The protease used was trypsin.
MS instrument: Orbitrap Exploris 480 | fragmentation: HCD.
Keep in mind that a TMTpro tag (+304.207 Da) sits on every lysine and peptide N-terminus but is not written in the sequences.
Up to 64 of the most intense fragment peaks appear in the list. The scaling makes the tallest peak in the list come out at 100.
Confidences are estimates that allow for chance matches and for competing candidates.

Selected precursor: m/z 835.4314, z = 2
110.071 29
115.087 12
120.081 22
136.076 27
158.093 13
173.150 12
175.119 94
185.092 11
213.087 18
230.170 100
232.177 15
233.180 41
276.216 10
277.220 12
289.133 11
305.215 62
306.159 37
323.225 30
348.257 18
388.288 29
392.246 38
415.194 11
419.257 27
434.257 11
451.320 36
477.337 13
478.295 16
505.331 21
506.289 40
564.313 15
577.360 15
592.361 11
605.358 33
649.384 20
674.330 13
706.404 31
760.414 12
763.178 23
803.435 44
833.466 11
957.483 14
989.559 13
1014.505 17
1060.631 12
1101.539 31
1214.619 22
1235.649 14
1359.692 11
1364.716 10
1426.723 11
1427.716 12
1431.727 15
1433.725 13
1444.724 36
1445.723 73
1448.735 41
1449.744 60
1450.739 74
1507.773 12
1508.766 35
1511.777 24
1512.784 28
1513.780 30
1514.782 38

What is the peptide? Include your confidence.
SISGPSVGVM[Oxidation]EMR
Certainty: firm

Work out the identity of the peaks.
175.119  y1
306.159  y2
392.246  b1
505.331  b2
592.361  b3
649.384  b4
833.466  b6
989.559  b8
1235.649  b10
1364.716  b11
158.093  y1-NH3
289.133  y2-NH3
674.330  y6-CH4SO
957.483  y9-CH4SO
1014.505  y10-CH4SO
1101.539  y11-CH4SO
1214.619  y12-CH4SO
477.337  a2
803.435  precursor-CH4SO++
305.215  tag ion

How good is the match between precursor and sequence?
Theoretical m/z = 835.4323, thus error = -1.0 ppm.

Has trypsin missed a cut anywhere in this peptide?
None present.

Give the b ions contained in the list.
b1, b2, b3, b4, b6, b8, b10 and b11.

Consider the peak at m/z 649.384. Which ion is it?
m/z 649.384 is assigned as b4, that is, the first 4 residues (SISG), charge 1+.